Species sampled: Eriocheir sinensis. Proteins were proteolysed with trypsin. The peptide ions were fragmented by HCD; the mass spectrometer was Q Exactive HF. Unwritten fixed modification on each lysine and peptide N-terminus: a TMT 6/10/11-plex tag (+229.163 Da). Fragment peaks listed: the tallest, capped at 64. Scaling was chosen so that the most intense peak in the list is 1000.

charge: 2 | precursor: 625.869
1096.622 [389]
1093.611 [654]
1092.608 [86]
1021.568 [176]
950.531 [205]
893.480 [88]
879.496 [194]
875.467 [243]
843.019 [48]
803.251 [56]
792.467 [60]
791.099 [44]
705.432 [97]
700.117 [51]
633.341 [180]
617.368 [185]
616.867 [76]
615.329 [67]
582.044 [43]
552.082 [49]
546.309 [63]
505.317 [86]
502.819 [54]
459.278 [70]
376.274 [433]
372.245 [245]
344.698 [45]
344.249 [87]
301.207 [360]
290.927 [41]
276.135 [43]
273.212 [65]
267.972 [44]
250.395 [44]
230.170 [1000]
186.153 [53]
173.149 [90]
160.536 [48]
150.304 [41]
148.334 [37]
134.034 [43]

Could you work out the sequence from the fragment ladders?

The precursor m/z of 625.869 at charge 2+ translates to a neutral mass of 1249.723 Da.

y ladder as read from the C-terminus, with water plus a proton (19.018) as the base:
y1 376.274: +357.256 = K(+229.16)
y2 505.317: +129.043 = E
y4 705.432: +200.115 = possibly L/I + S, or T + V (order not shown)
y5 792.467: +87.035 = S
y6 879.496: +87.029 = S
y7 950.531: +71.035 = A
Remainder from the last y ion to MH+: 300.20 = A with the terminal +229.16

b series from the N-terminal end, starting value H+ (1.007):
b1 301.207: +300.200 = A with the terminal +229.16
b2 372.245: +71.038 = A
b3 459.278: +87.033 = S
b4 546.309: +87.031 = S
b5 633.341: +87.032 = S
b7 875.467: +242.126 = possibly E + L/I (order not shown)
Going from the last b ion to the whole peptide (MH+ minus water): 357.25 = K(+229.16)

Between the cleavages of b 633.341 and y 505.317, by the precursor mass: 113.08 = L/I

AASSSLEK is the matched peptide, and its calculated mass is 1249.728 Da. Caveat: nothing in these steps tells L from I.

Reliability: very strong
Labelled peaks: y(1) 376.274 | y(2) 505.317 | y(4) 705.432 | y(5) 792.467 | y(6) 879.496 | y(7) 950.531 | b(1) 301.207 | b(2) 372.245 | b(3) 459.278 | b(4) 546.309 | b(5) 633.341 | b(7) 875.467 | b(5)-18 615.329 | a(1) 273.212 | a(2) 344.249 | prec-18^2 616.867 | tag ion 230.170